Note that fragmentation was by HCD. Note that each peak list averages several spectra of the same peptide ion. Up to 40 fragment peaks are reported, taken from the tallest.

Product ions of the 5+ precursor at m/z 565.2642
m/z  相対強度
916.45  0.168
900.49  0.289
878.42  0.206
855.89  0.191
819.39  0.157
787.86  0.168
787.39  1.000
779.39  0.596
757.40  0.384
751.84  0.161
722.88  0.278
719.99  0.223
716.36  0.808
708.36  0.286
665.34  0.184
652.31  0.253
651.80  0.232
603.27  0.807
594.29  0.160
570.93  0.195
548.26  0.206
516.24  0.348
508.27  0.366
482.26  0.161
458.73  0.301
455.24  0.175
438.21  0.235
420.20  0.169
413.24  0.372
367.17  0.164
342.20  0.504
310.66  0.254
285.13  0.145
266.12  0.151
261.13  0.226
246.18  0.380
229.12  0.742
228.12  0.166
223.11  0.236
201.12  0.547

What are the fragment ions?
246.18 → y(2) +VK
708.36 → y(6)
916.45 → y(8) +HA
458.73 → y(8)²⁺
508.27 → y(9)²⁺ +V
594.29 → y(11)²⁺ +GD
651.80 → y(12)²⁺ +N(deam)
751.84 → y(14)²⁺ +AE
855.89 → y(16)²⁺ +HA
570.93 → y(16)³⁺
719.99 → y(19)³⁺ +NWF
266.12 → b(3) +AGH
367.17 → b(4) +T
438.21 → b(5) +A
665.34 → b(7) +QV
420.20 → b(5)-H2O
548.26 → b(6)-H2O
201.12 → int(EV-CO)
229.12 → int(EV)
285.13 → int(FH)
455.24 → int(VHAF)
652.31 → y(12)²⁺ M+1

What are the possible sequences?
AGHTAQVNWFHAAEN(deam)GDVHAFADEVK
Probability correct: 99%

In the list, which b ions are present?
b3, b4, b5 and b7.

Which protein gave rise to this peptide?
Flavohemoprotein (hmp, P24232), residues 284 to 309.

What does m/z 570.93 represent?
m/z 570.93, ion y(16)³⁺, the last 16 residues (HAAENGDVHAFADEVK), charge 3+.